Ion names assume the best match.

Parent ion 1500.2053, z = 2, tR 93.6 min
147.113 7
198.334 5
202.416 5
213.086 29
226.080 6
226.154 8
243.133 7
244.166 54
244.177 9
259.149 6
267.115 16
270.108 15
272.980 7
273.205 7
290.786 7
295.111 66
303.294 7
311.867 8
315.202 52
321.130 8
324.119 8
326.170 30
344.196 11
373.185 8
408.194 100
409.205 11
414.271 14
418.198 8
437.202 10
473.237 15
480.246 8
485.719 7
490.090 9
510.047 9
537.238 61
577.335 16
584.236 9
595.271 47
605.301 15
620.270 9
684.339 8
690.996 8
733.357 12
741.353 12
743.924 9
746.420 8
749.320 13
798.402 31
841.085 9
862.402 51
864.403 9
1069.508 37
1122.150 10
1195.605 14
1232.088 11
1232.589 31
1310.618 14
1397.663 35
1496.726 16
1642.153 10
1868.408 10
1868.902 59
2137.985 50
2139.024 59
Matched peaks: 147.11 (y1), 213.09 (int PD), 226.15 (y2-18), 243.13 (int IE), 244.17 (y2), 267.12 (a2), 270.11 (int PGD), 295.11 (b2), 315.20 (y3), 326.17 (int PDL), 344.20 (b3-64), 373.19 (int PFQ), 408.19 (b3), 414.27 (y4), 473.24 (b4-64), 480.25 (int PDLPG), 537.24 (b4), 577.34 (y5), 595.27 (int PDLPGD), 749.32 (b6), 798.40 (b7-64), 862.40 (b7), 1069.51 (y20(2+)), 1195.61 (y11), 1232.09 (y23(2+)), 1310.62 (y12), 1397.66 (y13), 1496.73 (y14), 1868.90 (y17)
Sequence: M[Oxidation]FIEPDLPGDPFQVSDADTM[Oxidation]LAYVAPK (confident, 99%)
Error: -0.7 ppm
Intensity explained: 67%
Bonds covered: 15 of 26
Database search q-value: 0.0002
Protein: Glutathione peroxidase (THSYN_16975, A0A2K8UAA4)
Residues: 140-166
Observed mass: 2998.396 Da

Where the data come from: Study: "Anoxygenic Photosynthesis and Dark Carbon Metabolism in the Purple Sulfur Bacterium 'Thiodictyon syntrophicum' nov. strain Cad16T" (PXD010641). Taxon: Candidatus Thiodictyon syntrophicum str. Cad16. The sample: strain: Cad16T; genome: GCA_002813775.1; material: cells from in situ dialysis bag culture; medium: autotrophic Pfennig's medium II; setting: Lake Cadagno chemocline, in situ. The peptides come from proteins digested with trypsin. Spectra from Q Exactive, fragmentation method HCD.